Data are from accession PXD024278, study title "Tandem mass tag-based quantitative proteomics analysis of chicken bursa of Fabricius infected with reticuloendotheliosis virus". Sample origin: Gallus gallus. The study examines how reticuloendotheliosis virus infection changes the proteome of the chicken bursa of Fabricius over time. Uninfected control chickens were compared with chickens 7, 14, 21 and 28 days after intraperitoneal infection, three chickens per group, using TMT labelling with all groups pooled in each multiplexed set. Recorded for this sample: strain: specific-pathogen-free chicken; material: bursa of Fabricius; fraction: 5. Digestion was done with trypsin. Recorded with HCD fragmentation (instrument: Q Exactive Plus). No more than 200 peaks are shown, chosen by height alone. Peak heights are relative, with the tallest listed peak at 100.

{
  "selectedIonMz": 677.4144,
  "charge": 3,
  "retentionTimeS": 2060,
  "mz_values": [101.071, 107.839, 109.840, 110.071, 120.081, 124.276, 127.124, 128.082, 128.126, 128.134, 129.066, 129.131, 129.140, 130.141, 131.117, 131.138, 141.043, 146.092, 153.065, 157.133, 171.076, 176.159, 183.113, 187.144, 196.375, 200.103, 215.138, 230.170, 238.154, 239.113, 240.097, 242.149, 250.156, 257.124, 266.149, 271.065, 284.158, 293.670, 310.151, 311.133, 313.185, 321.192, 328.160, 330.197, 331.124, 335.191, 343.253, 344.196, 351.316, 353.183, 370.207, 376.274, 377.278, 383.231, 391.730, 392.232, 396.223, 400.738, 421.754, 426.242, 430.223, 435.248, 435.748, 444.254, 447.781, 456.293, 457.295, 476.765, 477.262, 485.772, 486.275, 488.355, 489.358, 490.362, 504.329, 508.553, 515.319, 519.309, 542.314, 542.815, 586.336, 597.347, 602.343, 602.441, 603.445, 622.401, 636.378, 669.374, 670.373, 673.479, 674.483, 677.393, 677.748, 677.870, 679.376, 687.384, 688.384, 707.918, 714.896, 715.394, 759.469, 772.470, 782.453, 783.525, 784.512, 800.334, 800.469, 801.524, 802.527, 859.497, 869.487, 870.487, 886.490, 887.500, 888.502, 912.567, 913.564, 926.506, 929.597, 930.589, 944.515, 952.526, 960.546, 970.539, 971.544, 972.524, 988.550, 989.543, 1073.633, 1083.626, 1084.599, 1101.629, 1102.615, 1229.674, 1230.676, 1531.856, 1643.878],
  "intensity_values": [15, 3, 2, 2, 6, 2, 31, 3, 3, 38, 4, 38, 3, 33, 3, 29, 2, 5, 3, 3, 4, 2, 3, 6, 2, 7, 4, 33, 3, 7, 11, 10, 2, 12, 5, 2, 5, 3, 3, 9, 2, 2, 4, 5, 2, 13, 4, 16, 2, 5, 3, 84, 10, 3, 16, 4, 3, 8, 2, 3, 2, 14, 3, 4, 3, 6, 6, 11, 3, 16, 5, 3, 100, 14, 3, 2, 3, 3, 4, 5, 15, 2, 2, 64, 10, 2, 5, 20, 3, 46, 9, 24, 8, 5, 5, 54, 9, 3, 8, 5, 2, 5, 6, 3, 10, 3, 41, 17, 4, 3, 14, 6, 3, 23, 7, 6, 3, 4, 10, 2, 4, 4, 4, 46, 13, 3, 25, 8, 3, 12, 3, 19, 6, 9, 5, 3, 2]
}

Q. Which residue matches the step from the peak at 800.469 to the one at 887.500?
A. Gap of 87.031 observed, consistent with residue mass 87.032 for serine (S).

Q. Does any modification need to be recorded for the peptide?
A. The answer is yes: a TMT 6/10/11-plex tag on the N-terminus and a TMT 6/10/11-plex tag on K14.

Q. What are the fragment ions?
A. 376.274 y1, 489.358 y2, 602.441 y3, 673.479 y4, 929.597 y6, 343.253 b1, 586.336 b3, 687.384 b4, 800.469 b5, 887.500 b6, 988.550 b7, 1101.629 b8, 784.512 y5-NH3, 912.567 y6-NH3, 669.374 b4-H2O, 782.453 b5-H2O, 869.487 b6-H2O, 970.539 b7-H2O, 1083.626 b8-H2O, 1084.599 b8-NH3, 772.470 a5, 960.546 a7, 1073.633 a8, 187.144 internal TI-CO, 200.103 internal QA, 215.138 internal TI, 242.149 internal LQ, 257.124 internal QQ, 313.185 internal QAI, 328.160 internal QQA, 370.207 internal LQQ, 101.071 imm Q, 230.170 cleaved tag, 127.124 reporter ion, 128.126 reporter ion, 128.134 reporter ion, 129.131 reporter ion, 129.140 reporter ion, 130.141 reporter ion, 131.138 reporter ion, 377.278 y1 13C, 490.362 y2 13C, 603.445 y3 13C, 670.373 b4-H2O 13C, 674.483 y4 13C, 688.384 b4 13C, 870.487 b6-H2O 13C, 888.502 b6 13C, 913.564 y6-NH3 13C, 971.544 b7-H2O 13C

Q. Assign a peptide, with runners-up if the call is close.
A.
  [TMT6plex]-LNETISTLQQAILK[TMT6plex] | confident, 99%

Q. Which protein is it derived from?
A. Calmodulin regulated spectrin associated protein 1 (CAMSAP1, A0A8V1AEP4), residues 1059 to 1072.

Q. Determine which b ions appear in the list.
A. b1, b3, b4, b5, b6, b7 and b8.

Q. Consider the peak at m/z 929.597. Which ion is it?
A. m/z: 929.597 | Ion: y6 | Description: the last 6 residues (QQAILK), charge 1+